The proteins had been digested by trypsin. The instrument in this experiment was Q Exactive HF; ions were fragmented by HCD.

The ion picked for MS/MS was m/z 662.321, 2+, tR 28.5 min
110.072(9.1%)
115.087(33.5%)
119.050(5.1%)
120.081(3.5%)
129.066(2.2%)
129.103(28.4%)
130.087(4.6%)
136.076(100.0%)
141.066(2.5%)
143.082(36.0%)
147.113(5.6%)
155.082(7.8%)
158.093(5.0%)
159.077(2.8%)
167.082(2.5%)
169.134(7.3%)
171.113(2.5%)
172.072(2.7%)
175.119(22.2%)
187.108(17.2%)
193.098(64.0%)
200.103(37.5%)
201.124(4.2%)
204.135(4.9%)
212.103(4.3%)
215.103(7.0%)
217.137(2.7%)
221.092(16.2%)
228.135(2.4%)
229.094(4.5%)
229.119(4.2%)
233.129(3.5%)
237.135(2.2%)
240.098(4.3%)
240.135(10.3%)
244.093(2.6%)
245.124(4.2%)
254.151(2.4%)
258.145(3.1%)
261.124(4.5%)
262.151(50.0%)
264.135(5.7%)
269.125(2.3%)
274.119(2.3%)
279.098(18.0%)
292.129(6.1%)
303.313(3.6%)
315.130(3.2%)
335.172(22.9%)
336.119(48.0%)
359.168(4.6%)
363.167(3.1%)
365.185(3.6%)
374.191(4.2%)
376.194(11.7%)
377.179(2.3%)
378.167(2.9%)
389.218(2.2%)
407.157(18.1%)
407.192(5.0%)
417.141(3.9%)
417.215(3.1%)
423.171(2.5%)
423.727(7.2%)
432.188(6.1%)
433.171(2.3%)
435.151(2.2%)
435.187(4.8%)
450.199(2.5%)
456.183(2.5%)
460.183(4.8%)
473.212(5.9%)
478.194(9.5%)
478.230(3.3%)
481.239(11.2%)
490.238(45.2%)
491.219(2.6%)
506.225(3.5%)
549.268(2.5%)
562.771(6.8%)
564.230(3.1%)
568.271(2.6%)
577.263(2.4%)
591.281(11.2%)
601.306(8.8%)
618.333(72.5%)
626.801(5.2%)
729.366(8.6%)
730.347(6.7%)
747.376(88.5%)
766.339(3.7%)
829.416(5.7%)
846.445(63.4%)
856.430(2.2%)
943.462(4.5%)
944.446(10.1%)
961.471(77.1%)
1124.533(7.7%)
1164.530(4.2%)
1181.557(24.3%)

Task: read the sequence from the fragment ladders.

The precursor, m/z 662.321 with charge state 2+, has neutral mass 1322.627 Da.

y ions: C-terminus first, starting mass water plus a proton (19.018):
y1 175.119: +156.101 = R
y2 262.151: +87.032 = S
y3 376.194: +114.043 = N
y4 490.238: +114.044 = N
y5 618.333: +128.095 = K
y6 747.376: +129.043 = E
y7 846.445: +99.069 = V
y8 961.471: +115.026 = D
y9 1124.533: +163.062 = Y
y10 1181.557: +57.024 = G
MH+ minus the last y ion: 142.08 = maybe A + A

b series, N-terminal end first, starting from the mass of a proton (1.007):
b2 143.082: +142.075 = maybe A + A
b3 200.103: +57.021 = G
b4 363.167: +163.064 = Y
b5 478.194: +115.027 = D
b6 577.263: +99.069 = V

From these steps alone: <gap 142.075>GYDVEKNNSR.

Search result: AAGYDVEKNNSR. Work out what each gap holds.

- AA: calculated 142.074, observed 142.075
Peptide mass: 1322.621 Da (calculated).

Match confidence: almost certain
Assigned peaks: 115.09 -> a2; 129.07 -> int(AG); 136.08 -> Y immonium; 143.08 -> b2; 158.09 -> y1-NH3; 175.12 -> y1; 187.11 -> int(DV-CO); 193.10 -> int(GY-CO); 200.10 -> b3; 201.12 -> int(VE-CO); 215.10 -> int(DV); 221.09 -> int(GY); 229.09 -> int(NN); 229.12 -> int(VE); 240.14 -> int(EK-H2O); 245.12 -> y2-NH3; 258.15 -> int(EK); 262.15 -> y2; 279.10 -> int(YD); 292.13 -> int(AGY); 335.17 -> a4; 336.12 -> int(GYD); 359.17 -> y3-NH3; 363.17 -> b4; 365.19 -> y6-H2O 2+; 374.19 -> y6 2+; 376.19 -> y3; 378.17 -> int(YDV); 407.16 -> int(AGYD); 423.73 -> y7 2+; 435.19 -> int(GYDV); 450.20 -> a5; 460.18 -> b5-H2O; 473.21 -> y4-NH3; 478.19 -> b5; 481.24 -> y8 2+; 490.24 -> y4; 549.27 -> a6; 562.77 -> y9 2+; 577.26 -> b6; 591.28 -> y10 2+; 601.31 -> y5-NH3; 618.33 -> y5; 626.80 -> y11 2+; 729.37 -> y6-H2O; 730.35 -> y6-NH3; 747.38 -> y6; 829.42 -> y7-NH3; 846.45 -> y7; 943.46 -> y8-H2O; 944.45 -> y8-NH3; 961.47 -> y8; 1124.53 -> y9; 1164.53 -> y10-NH3; 1181.56 -> y10